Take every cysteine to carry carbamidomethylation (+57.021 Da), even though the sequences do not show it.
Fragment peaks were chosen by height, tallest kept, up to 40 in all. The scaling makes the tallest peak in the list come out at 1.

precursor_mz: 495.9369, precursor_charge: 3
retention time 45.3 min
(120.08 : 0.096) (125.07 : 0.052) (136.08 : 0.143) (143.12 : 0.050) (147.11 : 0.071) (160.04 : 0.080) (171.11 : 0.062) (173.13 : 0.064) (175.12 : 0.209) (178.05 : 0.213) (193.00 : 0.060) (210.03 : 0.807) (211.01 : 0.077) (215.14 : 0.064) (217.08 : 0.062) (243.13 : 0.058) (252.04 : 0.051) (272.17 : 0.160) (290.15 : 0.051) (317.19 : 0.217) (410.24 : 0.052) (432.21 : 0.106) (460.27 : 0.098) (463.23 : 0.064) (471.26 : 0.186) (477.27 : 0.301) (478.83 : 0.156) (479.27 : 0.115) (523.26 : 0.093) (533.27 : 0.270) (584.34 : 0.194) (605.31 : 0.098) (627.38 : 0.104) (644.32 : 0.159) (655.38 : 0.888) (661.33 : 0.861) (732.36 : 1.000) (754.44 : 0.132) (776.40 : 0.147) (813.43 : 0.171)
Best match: KADVGIAVAGATDAAR
Assignment confidence: near certain
Alternative assignments: none
PTMs: none
Elemental formula: C62H108N20O22
Bonds covered: 9 of 15
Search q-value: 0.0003
From protein: Plasma membrane ATPase (PMA2, Q93Z22)
Protein positions: 617-632
Species: Chlamydomonas reinhardtii
Precursor neutral mass: 1484.789 Da
Residues whose order the peaks leave open: K1-G5, G10-A11
Ions assigned: 175.12 [y1]; 317.19 [y3]; 432.21 [y4]; 533.27 [y5]; 661.33 [y7]; 732.36 [y8]; 471.26 [b5]; 584.34 [b6]; 655.38 [b7]; 754.44 [b8]; 477.27 [b11^2]; 813.43 [y9-18]; 627.38 [a7]; 143.12 [int. GI-28]; 171.11 [int. GI]; 217.08 [int. TD]

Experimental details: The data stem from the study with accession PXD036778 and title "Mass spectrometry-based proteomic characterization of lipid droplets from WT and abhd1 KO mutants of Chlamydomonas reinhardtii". The biological source of the sample is Chlamydomonas reinhardtii. Lipid droplets isolated by sucrose gradient flotation from French-press lysed N-starved cells, detergent and salt washed, trypsin digested, nanoLC-MS/MS on Q Exactive HF, label-free. Conditions of this sample: material: isolated lipid droplets; treatment: nitrogen starvation; genotype: abhd1-2 knockout. Proteins were digested with trypsin. Mass spectrometer: Q Exactive HF.